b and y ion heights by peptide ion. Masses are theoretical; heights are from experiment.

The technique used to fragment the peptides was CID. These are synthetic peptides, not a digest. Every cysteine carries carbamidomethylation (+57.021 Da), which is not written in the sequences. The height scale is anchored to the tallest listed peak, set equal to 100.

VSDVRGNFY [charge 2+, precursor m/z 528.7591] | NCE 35
182.081 38 y1
187.108 14 b2
302.135 7 b3
329.150 35 y2
401.203 6 b4
435.709 4 y7(2+)
438.222 46 b8(2+)
479.225 11 y8(2+)
500.214 8 y4
557.304 21 b5
614.326 2 b6
656.315 22 y5
728.369 36 b7
755.383 19 y6
870.410 66 y7
875.437 100 b8
957.442 30 y8

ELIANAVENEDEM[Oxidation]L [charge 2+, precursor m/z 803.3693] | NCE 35
243.134 5 b2
279.137 9 y2
356.218 11 b3
408.180 5 y3
427.255 10 b4
523.207 19 y4
541.298 14 b5
612.335 28 b6
652.249 18 y5
711.404 59 b7
766.292 70 y6
840.446 46 b8
895.335 100 y7
954.489 14 b9
994.403 47 y8
1065.440 21 y9
1083.532 36 b10
1179.483 20 y10
1198.559 12 b11
1250.521 26 y11
1327.601 27 b12
1474.637 4 b13

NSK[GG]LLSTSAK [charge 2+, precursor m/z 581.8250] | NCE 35
202.082 2 b2
218.150 2 y2
305.182 8 y3
406.230 13 y4
444.220 20 b3
473.254 5 b8(2+)
481.287 33 y8(2+)
493.262 55 y5
508.772 1 b9(2+)
524.803 100 y9(2+)
557.304 17 b4
606.346 43 y6
670.388 19 b5
719.430 58 y7
757.420 5 b6
858.468 5 b7
945.500 3 b8
961.568 10 y8
1016.537 5 b9
1048.600 1 y9

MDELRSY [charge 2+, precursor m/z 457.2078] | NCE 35
182.081 9 y1
247.075 52 b2
269.113 15 y2
366.671 4 b6(2+)
376.117 26 b3
391.688 2 y6(2+)
425.214 42 y3
489.201 9 b4
538.298 42 y4
645.302 17 b5
667.341 100 y5
732.334 14 b6
782.368 81 y6

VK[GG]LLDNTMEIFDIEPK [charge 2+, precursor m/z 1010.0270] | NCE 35
342.214 15 b2
373.208 12 y3
455.298 26 b3
486.292 30 y4
495.761 1 y8(2+)
568.382 29 b4
579.795 1 b9(2+)
601.319 28 y5
611.805 4 y10(2+)
636.337 3 b10(2+)
668.826 5 y11(2+)
683.409 26 b5
709.871 2 b11(2+)
726.340 1 y12(2+)
748.388 61 y6
767.385 5 b12(2+)
782.882 3 y13(2+)
797.452 18 b6
823.927 2 b13(2+)
839.424 4 y14(2+)
861.472 42 y7
888.448 4 b14(2+)
898.499 18 b7
936.974 3 b15(2+)
960.493 29 y15(2+)
990.514 34 y8
1029.540 12 b8
1121.555 39 y9
1158.582 23 b9
1222.602 35 y10
1271.666 38 b10
1336.645 64 y11
1418.735 26 b11
1451.672 92 y12
1533.762 24 b12
1564.756 83 y13
1646.846 48 b13
1677.840 100 y14
1775.888 60 b14

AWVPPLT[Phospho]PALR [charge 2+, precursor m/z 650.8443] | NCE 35
258.124 11 b2
288.203 1 y2
357.192 10 b3
359.240 1 y3
375.699 6 y6(2+)
424.225 3 y7(2+)
454.245 2 b4
456.293 7 y4
472.752 100 y8(2+)
522.286 15 y9(2+)
551.298 3 b5
615.326 7 y10(2+)
637.307 3 y5
664.382 2 b6
750.391 2 y6
845.396 4 b7
847.444 3 y7
944.497 37 y8
1013.486 1 b9
1043.565 3 y9
1126.570 2 b10

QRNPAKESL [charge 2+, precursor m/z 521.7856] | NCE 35
219.134 11 y2
285.167 11 b2
348.177 16 y3
399.210 26 b3
412.722 100 b7(2+)
456.238 47 b8(2+)
457.756 5 y8(2+)
476.271 21 y4
567.300 58 b5
644.361 16 y6
695.395 68 b6
758.404 5 y7
824.437 11 b7

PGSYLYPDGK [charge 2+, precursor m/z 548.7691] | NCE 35
204.134 47 y2
242.114 14 b3
290.142 1 y5(2+)
319.161 7 y3
346.684 10 y6(2+)
405.177 19 b4
416.214 100 y4
428.216 1 y7(2+)
471.732 30 y8(2+)
500.243 20 y9(2+)
518.261 47 b5
579.277 89 y5
681.324 54 b6
692.361 59 y6
778.377 5 b7
855.425 26 y7
893.404 79 b8
942.457 39 y8
950.425 4 b9
999.478 30 y9